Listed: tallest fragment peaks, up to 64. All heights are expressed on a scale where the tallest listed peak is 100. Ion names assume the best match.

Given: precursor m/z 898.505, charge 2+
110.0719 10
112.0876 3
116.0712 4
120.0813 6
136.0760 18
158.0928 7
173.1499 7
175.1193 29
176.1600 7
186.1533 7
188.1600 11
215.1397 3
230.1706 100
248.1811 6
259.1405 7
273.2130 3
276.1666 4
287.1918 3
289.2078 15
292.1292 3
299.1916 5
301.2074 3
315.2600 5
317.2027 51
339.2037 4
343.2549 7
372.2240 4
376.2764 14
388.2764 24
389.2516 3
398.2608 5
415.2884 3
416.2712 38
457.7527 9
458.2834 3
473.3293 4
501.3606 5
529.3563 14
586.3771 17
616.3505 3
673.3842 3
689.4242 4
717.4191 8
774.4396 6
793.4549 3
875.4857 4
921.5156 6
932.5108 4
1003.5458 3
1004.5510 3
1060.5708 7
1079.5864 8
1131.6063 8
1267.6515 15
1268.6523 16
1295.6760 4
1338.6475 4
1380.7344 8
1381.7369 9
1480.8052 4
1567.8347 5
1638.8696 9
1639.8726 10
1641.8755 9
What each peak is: 175.1193 = y1, 276.1666 = y2, 389.2516 = y3, 793.4549 = y7, 921.5156 = y9, 1079.5864 = y11, 1267.6515 = y13, 1380.7344 = y14, 317.2027 = b1, 416.2712 = b2, 529.3563 = b3, 586.3771 = b4, 717.4191 = b5, 774.4396 = b6, 875.4857 = b7, 932.5108 = b8, 1003.5458 = b9, 1060.5708 = b10, 1131.6063 = b11, 158.0928 = y1-NH3, 259.1405 = y2-NH3, 372.2240 = y3-NH3, 1004.5510 = y10-H2O, 398.2608 = b2-H2O, 289.2078 = a1, 388.2764 = a2, 501.3606 = a3, 689.4242 = a5, 215.1397 = int LT, 292.1292 = int GAY, 112.0876 = immonium R-NH3, 136.0760 = immonium Y, 230.1706 = whole tag, 1268.6523 = y13 iso1, 1381.7369 = y14 iso1
Putative peptide: (tmt)-SVIGMGTGAGAYILTR (0.99)
Modifications: a TMT 6/10/11-plex tag on the N-terminus | Elemental formula: C76[13C]4H135N20[15N]O23S | Calculated mass: 1794.9865 Da | Matched intensity: 73% | Bonds covered: 14 of 15 | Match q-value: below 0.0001 | Protein's organism: Mus musculus | Residues whose order the peaks leave open: Y12-I13

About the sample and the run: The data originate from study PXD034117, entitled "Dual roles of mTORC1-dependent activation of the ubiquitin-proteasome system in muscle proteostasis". The sample comes from Mus musculus. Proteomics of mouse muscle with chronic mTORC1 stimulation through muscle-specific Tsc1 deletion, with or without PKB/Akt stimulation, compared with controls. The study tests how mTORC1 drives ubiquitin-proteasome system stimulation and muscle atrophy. Sample conditions: material: skeletal muscle. Proteins were subjected to digestion with trypsin. Acquired on Q Exactive HF.